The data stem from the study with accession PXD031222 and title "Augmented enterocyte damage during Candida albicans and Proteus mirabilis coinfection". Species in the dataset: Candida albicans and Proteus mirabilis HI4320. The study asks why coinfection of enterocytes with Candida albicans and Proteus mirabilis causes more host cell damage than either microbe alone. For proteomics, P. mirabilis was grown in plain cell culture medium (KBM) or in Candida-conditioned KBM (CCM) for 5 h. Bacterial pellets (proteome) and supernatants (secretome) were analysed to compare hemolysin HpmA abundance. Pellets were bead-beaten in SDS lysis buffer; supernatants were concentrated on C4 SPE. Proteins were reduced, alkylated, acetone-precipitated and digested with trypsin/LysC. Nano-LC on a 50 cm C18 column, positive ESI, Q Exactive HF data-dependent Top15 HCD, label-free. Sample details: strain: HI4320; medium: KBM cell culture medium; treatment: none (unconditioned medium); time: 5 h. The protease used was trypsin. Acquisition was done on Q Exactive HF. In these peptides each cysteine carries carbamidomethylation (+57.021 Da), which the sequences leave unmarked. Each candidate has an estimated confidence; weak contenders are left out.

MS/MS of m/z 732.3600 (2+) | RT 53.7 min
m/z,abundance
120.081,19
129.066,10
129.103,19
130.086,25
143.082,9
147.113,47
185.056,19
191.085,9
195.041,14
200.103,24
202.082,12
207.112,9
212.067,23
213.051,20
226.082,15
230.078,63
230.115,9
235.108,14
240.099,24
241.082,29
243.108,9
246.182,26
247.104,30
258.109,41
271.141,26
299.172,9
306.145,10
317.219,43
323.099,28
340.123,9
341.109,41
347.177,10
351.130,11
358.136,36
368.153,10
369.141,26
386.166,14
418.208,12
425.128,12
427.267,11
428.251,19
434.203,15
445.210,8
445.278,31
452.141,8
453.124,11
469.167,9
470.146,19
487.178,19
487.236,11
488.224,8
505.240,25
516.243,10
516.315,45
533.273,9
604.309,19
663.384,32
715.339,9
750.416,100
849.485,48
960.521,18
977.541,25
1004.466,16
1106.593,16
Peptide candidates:
1. DNQEQVSFAQAVK 99%
Mods: none; Formula: C62H98N18O23; Matched intensity: 72%; Cleavages seen: 11 of 12; From protein: Threonine synthase (thrC, B4F2U9); Protein's organism: Proteus mirabilis; Measured neutral mass: 1462.705 Da
Identified fragments: 120.081 is Imm-F, 129.103 is y1-H2O, 130.086 is y1-NH3, 147.113 is y1, 200.103 is int AQ, 202.082 is a2, 207.112 is int SF-CO, 212.067 is b2-H2O, 213.051 is b2-NH3, 230.078 is b2, 230.115 is int QE-CO, 235.108 is int SF, 240.099 is int QE-H2O, 243.108 is int NQ, 246.182 is y2, 258.109 is int QE, 271.141 is int AQA, 299.172 is int QAV, 306.145 is int SFA, 317.219 is y3, 340.123 is b3-H2O, 341.109 is b3-NH3, 358.136 is b3, 386.166 is int QEQ, 418.208 is int FAQA, 427.267 is y4-H2O, 428.251 is y4-NH3, 434.203 is int SFAQ, 445.278 is y4, 469.167 is b4-H2O, 487.178 is b4, 516.315 is y5, 663.384 is y6, 750.416 is y7, 849.485 is y8, 960.521 is y9-NH3, 977.541 is y9, 1106.593 is y10